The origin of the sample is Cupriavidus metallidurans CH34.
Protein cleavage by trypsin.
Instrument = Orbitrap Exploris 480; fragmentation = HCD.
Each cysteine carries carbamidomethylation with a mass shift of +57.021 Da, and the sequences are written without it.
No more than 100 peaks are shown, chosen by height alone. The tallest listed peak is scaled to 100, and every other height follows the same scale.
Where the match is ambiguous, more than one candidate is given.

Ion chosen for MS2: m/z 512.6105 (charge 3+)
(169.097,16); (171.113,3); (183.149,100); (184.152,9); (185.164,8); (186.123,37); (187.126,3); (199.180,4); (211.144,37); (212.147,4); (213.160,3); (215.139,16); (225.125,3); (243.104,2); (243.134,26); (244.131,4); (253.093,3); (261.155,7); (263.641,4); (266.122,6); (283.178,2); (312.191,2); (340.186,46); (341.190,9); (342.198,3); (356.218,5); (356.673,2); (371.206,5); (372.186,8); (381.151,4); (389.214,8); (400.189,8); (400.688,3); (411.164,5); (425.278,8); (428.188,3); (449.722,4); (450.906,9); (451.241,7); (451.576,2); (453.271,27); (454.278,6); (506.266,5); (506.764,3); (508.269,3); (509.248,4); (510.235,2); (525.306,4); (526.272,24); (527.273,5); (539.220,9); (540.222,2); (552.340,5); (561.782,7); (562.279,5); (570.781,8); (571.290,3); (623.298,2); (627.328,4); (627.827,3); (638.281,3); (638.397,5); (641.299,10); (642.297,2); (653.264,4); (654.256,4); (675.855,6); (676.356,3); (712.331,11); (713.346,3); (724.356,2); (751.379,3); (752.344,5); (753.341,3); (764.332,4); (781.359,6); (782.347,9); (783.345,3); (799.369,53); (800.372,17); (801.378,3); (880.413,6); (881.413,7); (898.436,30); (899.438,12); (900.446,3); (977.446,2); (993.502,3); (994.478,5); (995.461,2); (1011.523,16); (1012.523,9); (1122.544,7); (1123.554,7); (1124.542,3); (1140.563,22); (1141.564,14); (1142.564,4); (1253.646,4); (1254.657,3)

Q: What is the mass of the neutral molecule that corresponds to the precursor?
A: (m/z − 1.00728) × 3 = 1534.810 Da.

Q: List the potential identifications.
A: GKPIELVSADHQNK
Reliability: 0.99

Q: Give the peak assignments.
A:
169.097 b2-NH3
183.149 int PI-CO
184.152 int PI-CO M+1
185.164 int LV-CO
186.123 b2
187.126 b2 M+1
211.144 int PI
212.147 int PI M+1
213.160 int LV
215.139 int IE-CO
225.125 int IE-H2O
243.134 int IE
244.131 y2-NH3
253.093 int DH
261.155 y2
263.641 y4(2+)
266.122 int HQ
283.178 b3
340.186 int PIE
341.190 int PIE M+1
356.218 int IEL
356.673 y6(2+)
371.206 y3-H2O
372.186 y3-NH3
381.151 int DHQ
389.214 y3
400.189 y7(2+)
400.688 y7(2+) M+1
411.164 int SADH
449.722 y8(2+)
450.906 y12(3+)
451.241 y12(3+) M+1
451.576 y12(3+) M+2
453.271 int PIEL
454.278 int PIEL M+1
506.266 y9(2+)
506.764 y9(2+) M+1
509.248 y4-NH3
525.306 b5
526.272 y4
527.273 y4 M+1
552.340 int PIELV
561.782 y10-H2O(2+)
562.279 y10-H2O(2+) M+1
570.781 y10(2+)
627.328 y11(2+)
627.827 y11(2+) M+1
641.299 y5
642.297 y5 M+1
675.855 y12(2+)
676.356 y12(2+) M+1
712.331 y6
781.359 y7-H2O
782.347 y7-NH3
783.345 y7-NH3 M+1
799.369 y7
800.372 y7 M+1
801.378 y7 M+2
881.413 y8-NH3
898.436 y8
899.438 y8 M+1
900.446 y8 M+2
993.502 y9-H2O
1011.523 y9
1012.523 y9 M+1
1122.544 y10-H2O
1123.554 y10-H2O M+1
1140.563 y10
1141.564 y10 M+1
1142.564 y10 M+2
1253.646 y11
1254.657 y11 M+1